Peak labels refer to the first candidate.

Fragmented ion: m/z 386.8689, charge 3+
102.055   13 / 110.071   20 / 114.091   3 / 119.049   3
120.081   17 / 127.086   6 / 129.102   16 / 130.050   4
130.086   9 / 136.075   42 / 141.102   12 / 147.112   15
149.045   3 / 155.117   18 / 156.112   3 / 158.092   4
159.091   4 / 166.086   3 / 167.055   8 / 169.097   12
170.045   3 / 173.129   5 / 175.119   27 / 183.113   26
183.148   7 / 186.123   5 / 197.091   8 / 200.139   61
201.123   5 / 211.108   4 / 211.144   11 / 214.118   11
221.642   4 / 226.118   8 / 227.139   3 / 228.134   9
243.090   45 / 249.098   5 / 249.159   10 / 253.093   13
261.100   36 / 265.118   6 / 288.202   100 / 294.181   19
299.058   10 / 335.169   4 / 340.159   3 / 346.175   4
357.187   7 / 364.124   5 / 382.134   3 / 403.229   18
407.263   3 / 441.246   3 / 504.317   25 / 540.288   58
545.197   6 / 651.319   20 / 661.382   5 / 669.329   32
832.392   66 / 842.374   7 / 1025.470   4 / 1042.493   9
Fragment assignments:
- y1, 175.119
- y2, 288.202
- y3, 403.229
- y4, 540.288
- y5, 669.329
- y5 2+, 335.169
- y6, 832.392
- b2, 214.118
- y1-NH3, 158.092
- y5-H2O, 651.319
- y8-NH3, 1042.493
- b2-NH3, 197.091
- a2, 186.123
- internal-NI-CO, 200.139
- internal-NI, 228.134
- internal-HD, 253.093
- internal-EHD-H2O, 364.124
- internal-EHD, 382.134
- internal-YEHD, 545.197
- imm. E, 102.055
- imm. H, 110.071
- imm. Y, 136.075
Hits:
* VNIYEHDLR: almost certain
Modified residues: none
Formula: C51H79N15O16
Matched intensity: 57%
Backbone bonds with an ion: 7 of 8
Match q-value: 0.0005
Observed mass: 1157.585 Da

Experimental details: The sample under study is from Saccharomycopsis capsularis. Conditions of this sample: strain: Y-17639; genotype: wild type; material: cells; medium: YM agar; time: 24 days; condition: sporulation. The protease here was trypsin. Measurements were performed with Q Exactive as the instrument. Note that fragments of known charge are reported as if singly charged.